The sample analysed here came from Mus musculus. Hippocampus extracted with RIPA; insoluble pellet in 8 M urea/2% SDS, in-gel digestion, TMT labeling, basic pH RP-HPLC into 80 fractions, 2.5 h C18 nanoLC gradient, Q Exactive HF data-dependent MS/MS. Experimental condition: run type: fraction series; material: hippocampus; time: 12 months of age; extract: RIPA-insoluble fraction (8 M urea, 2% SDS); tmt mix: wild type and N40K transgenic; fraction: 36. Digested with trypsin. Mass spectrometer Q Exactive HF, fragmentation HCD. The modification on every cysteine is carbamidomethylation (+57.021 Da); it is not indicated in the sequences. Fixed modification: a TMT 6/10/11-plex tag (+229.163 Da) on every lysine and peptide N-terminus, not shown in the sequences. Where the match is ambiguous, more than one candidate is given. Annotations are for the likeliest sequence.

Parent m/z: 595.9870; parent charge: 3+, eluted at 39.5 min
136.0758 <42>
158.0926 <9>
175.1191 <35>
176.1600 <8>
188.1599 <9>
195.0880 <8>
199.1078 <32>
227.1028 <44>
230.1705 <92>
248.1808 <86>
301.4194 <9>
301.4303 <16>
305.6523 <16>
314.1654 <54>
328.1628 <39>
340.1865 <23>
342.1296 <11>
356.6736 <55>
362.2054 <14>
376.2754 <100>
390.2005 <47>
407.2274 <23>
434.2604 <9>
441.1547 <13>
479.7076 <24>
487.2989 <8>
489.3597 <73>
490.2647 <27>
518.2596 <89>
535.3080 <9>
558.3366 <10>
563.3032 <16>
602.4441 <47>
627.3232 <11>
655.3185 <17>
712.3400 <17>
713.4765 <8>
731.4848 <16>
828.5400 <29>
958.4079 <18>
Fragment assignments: 376.2754: y(1), 489.3597: y(2), 602.4441: y(3), 731.4848: y(4), 828.5400: y(5), 390.2005: b(1), 518.2596: b(2), 655.3185: b(3), 328.1628: b(3)^2, 712.3400: b(4), 356.6736: b(4)^2, 958.4079: b(6), 479.7076: b(6)^2, 713.4765: y(4)-H2O, 362.2054: a(1), 490.2647: a(2), 627.3232: a(3), 195.0880: HG internal, 199.1078: PE-CO internal, 227.1028: PE internal, 340.1865: PEL internal, 342.1296: DPE internal, 441.1547: HGMD internal, 230.1705: whole tag
Sequences that fit: {"CQHGMDPELIK": "99%"}
Modifications: only the fixed ones
Theoretical neutral mass: 1784.9319 Da
Error: +4.1 ppm
Share of listed intensity explained: 70%
Bond coverage: 9 of 10
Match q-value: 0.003
Source protein: Unconventional myosin-Va (Myo5a, Q99104)
Organism: Mus musculus
Observed mass: 1784.939 Da
Cleavage: one end was not made by the enzyme